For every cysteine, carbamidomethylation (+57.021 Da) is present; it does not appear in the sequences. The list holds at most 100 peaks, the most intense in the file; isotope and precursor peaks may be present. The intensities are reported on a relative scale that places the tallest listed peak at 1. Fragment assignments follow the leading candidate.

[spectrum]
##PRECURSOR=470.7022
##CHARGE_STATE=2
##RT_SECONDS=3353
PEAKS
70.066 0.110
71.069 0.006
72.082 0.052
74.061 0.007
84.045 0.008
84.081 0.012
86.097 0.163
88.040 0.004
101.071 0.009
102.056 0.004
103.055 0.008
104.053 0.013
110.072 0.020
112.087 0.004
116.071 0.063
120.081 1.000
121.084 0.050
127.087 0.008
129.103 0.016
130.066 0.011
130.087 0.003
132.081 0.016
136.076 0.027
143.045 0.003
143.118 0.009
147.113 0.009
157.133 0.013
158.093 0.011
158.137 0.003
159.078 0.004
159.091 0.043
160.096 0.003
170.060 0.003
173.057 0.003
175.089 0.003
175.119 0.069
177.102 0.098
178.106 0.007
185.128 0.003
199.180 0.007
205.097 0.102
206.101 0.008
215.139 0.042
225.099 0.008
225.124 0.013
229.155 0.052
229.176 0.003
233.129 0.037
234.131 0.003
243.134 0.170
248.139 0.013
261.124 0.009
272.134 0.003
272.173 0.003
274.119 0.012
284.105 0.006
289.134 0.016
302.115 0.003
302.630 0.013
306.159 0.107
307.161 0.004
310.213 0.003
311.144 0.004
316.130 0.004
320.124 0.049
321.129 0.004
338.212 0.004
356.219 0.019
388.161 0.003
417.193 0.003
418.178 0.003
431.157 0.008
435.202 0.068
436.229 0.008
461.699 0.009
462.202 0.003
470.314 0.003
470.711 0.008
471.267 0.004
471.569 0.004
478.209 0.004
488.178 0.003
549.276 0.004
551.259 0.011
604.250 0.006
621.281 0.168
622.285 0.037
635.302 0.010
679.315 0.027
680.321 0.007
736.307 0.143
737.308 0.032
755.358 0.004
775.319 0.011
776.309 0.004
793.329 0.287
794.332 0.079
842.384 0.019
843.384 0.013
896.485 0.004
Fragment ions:
  84.045 E-H2O immonium
  88.040 D immonium
  102.056 E immonium
  104.053 M immonium
  112.087 R-NH3 immonium
  120.081 F immonium
  121.084 F immonium M+1
  158.093 y1-NH3
  159.091 W immonium
  160.096 W immonium M+1
  173.057 internal-GD
  175.119 y1
  177.102 a2
  178.106 a2 M+1
  205.097 b2
  206.101 b2 M+1
  289.134 y2-NH3
  302.115 b3-H2O
  302.630 y4-NH3^2
  306.159 y2
  307.161 y2 M+1
  311.144 y4^2
  316.130 internal-WE
  320.124 b3
  321.129 b3 M+1
  388.161 y6-H2O^2
  417.193 y3-H2O
  418.178 y3-NH3
  431.157 internal-DWE
  435.202 y3
  461.699 precursor-H2O^2
  462.202 precursor-H2O^2 M+1
  488.178 internal-GDWE
  604.250 y4-NH3
  621.281 y4
  622.285 y4 M+1
  736.307 y5
  737.308 y5 M+1
  775.319 y6-H2O
  776.309 y6-NH3
  793.329 y6
  794.332 y6 M+1
Possible sequences:
1. FGDWEMR, 99%
Modified residues: none
Formula: C42H57N11O12S
Calculated monoisotopic mass: 939.3909 Da
Precursor error: -1.1 ppm
Bond coverage: 6 of 6
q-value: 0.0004
Precursor neutral mass: 939.390 Da
Stretches of unproven order: none

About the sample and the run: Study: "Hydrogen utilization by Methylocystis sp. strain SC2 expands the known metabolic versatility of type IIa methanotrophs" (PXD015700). Derived from Methylocystis hydrogenophila. Conditions of this sample: strain: SC2; material: cells. Digestion enzyme: trypsin. Measured on Q Exactive.